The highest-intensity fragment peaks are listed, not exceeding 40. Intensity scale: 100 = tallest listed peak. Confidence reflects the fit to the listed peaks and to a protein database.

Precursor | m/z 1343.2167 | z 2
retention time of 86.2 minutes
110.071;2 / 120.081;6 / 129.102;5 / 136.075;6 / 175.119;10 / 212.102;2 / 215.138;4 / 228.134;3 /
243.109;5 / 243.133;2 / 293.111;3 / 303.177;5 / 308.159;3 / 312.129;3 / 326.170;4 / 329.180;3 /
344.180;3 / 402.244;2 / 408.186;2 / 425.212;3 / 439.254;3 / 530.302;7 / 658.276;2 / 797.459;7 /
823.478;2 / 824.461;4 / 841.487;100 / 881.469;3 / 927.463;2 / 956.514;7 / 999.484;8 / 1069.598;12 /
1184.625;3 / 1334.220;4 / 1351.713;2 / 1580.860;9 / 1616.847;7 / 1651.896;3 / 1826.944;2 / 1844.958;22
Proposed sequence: unassigned
Precursor neutral mass: 2684.419 Da

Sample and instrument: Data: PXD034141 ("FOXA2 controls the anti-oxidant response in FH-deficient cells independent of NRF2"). In terms of species, the sample is from Mus musculus. The protein sample was treated with trypsin for digestion. Recorded with HCD fragmentation (instrument: Q Exactive HF).